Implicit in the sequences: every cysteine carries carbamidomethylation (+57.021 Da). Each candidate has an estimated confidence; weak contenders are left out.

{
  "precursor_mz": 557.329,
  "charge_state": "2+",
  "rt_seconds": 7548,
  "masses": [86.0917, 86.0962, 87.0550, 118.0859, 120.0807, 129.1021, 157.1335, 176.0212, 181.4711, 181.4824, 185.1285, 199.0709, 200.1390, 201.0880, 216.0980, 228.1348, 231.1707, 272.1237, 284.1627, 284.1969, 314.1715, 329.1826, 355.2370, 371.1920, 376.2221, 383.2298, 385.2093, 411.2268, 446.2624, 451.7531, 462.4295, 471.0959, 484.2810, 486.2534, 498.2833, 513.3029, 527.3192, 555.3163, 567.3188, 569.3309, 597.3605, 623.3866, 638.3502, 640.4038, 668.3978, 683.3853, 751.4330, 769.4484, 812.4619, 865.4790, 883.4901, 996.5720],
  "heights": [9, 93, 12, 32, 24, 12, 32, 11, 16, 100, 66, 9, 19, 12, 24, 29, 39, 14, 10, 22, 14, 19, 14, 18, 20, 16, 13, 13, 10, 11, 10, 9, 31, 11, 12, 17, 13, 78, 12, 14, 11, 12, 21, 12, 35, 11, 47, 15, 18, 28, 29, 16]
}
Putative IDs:
1) LAVAEALTNLV: 99%
Modifications: none; Chemical formula: C50H88N12O16; Calculated monoisotopic mass: 1112.6441 Da; Matched intensity: 67%; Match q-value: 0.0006; Source protein: Phosphoribosylformylglycinamidine synthase (PFAS, O15067); Protein positions: 742-752; Taxon: Homo sapiens
Assigned peaks: y1 at 118.0859, y2 at 231.1707, y4 at 446.2624, b2 at 185.1285, b3 at 284.1969, b4 at 355.2370, b5 at 484.2810, b6 at 555.3163, b7 at 668.3978, b8 at 769.4484, b9 at 883.4901, b10 at 996.5720, y8-H2O at 812.4619, b8-H2O at 751.4330, b9-H2O at 865.4790, a2 at 157.1335, a6 at 527.3192, a7 at 640.4038, internal NL-CO at 200.1390, internal AE at 201.0880, internal TN at 216.0980, internal NL at 228.1348, internal AEA at 272.1237, internal EAL at 314.1715, internal LTN at 329.1826, internal AVAE at 371.1920, internal AEAL at 385.2093, Imm-L/I at 86.0962, Imm-N at 87.0550

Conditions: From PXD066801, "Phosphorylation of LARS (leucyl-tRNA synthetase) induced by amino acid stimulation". The biological material was derived from Homo sapiens. Experimental condition: strain: HEK293T; material: cells; genotype: overexpression of FLAG-tagged LARS; extract: anti-FLAG affinity purification, in-gel digest of LARS band. The protein sample was treated with trypsin for digestion. Instrument for these spectra: Orbitrap Eclipse.